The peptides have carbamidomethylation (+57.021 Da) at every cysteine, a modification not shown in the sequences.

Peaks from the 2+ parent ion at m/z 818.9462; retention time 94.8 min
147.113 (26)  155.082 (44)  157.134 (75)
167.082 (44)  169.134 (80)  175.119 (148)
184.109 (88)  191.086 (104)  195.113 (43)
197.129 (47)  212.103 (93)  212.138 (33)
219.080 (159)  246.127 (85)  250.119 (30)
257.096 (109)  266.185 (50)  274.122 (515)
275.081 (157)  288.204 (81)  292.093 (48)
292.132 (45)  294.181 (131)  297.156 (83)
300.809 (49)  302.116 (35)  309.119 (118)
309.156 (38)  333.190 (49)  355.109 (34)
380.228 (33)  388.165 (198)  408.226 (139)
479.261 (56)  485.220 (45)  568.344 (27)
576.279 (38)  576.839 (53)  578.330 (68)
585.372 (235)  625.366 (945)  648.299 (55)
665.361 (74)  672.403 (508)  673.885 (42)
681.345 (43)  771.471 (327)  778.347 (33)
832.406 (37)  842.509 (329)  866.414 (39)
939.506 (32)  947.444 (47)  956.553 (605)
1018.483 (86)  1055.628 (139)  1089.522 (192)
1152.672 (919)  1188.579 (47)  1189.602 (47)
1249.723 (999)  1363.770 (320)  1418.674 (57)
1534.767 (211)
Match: LCNPPVNAVSPTVIR
Assignment confidence: 0.99
Mass error: +0.7 ppm
Cleavages seen: 11 of 14
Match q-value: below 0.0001
Protein: Peroxisomal bifunctional enzyme (Ehhadh, P07896)
Location: 16-30
Observed mass: 1635.878 Da
Order taken from the database: L1-C2, P11-V13
Annotation: 1249.723 -> y12, 625.366 -> y12(2+), 1152.672 -> y11, 956.553 -> y9, 274.122 -> b2, 672.403 -> y6, 842.509 -> y8, 771.471 -> y7, 1363.770 -> y13, 585.372 -> y5, 388.165 -> b3, 275.081 -> int. CN, 175.119 -> y1, 1055.628 -> y10, 408.226 -> int. NPPV, 294.181 -> int. PPV, 212.103 -> int. NP, 184.109 -> int. NP-CO, 246.127 -> a2, 288.204 -> y2, 169.134 -> int. PV-CO, 578.330 -> int. PPVNAV, 479.261 -> int. PPVNA, 576.839 -> y11(2+), 197.129 -> int. PV, 485.220 -> b4, 195.113 -> int. PP, 681.345 -> b6, 866.414 -> b8, 309.156 -> int. NPP, 778.347 -> b7-NH3, 568.344 -> y5-NH3
Probably mixed in: M[+15.9949]ATEVAADALGEEWK (2+, m/z 818.88): 147.113 -> y1, 219.080 -> b2, 333.190 -> y2, 648.299 -> y5, 947.444 -> y8, 1018.483 -> y9, 1089.522 -> y10, 1418.674 -> y13

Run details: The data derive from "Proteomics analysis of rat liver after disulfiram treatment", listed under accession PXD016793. The sample was sourced from Rattus norvegicus. Digestion enzyme: trypsin. Fragment spectra were generated by HCD and measured on Q Exactive.